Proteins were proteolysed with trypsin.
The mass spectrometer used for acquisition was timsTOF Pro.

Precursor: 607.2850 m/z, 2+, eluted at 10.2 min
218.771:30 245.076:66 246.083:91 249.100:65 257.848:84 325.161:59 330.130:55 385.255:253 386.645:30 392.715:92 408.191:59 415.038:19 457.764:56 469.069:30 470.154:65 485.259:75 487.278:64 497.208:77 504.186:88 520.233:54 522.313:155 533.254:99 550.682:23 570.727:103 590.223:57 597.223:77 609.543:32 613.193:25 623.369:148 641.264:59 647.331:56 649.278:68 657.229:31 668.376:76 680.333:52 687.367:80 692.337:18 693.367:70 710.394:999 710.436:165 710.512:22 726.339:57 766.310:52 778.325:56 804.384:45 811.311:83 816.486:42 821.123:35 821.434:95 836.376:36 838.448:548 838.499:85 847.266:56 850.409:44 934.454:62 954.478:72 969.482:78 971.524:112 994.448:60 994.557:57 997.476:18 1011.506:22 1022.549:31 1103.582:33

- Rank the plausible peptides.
  * DEMQSTHPIR 99%

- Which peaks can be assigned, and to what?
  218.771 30 unknown
245.076 66 b2
246.083 91 unknown
249.100 65 unknown
257.848 84 unknown
325.161 59 unknown
330.130 55 unknown
385.255 253 y3
386.645 30 unknown
392.715 92 unknown
408.191 59 unknown
415.038 19 unknown
457.764 56 unknown
469.069 30 unknown
470.154 65 unknown
485.259 75 y8++
487.278 64 unknown
497.208 77 unknown
504.186 88 unknown
520.233 54 b9++
522.313 155 y4
533.254 99 unknown
550.682 23 unknown
570.727 103 unknown
590.223 57 unknown
597.223 77 unknown
609.543 32 unknown
613.193 25 unknown
623.369 148 y5
641.264 59 unknown
647.331 56 unknown
649.278 68 unknown
657.229 31 unknown
668.376 76 unknown
680.333 52 unknown
687.367 80 unknown
692.337 18 unknown
693.367 70 y6-NH3
710.394 999 y6
710.436 165 unknown
710.512 22 unknown
726.339 57 unknown
766.310 52 unknown
778.325 56 unknown
804.384 45 unknown
811.311 83 b7-H2O
816.486 42 unknown
821.123 35 unknown
821.434 95 y7-NH3
836.376 36 unknown
838.448 548 y7
838.499 85 unknown
847.266 56 unknown
850.409 44 unknown
934.454 62 unknown
954.478 72 unknown
969.482 78 y8
971.524 112 unknown
994.448 60 unknown
994.557 57 unknown
997.476 18 unknown
1011.506 22 unknown
1022.549 31 unknown
1103.582 33 unknown

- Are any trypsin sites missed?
  Missed cleavages: none.

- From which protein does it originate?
  14-3-3 domain-containing protein (LOC116066583, A0A8C9XWR8, Sander lucioperca), residues 161 to 170.

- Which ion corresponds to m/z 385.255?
  What appears at m/z 385.255 is y3, namely the last 3 residues (PIR), charge 1+.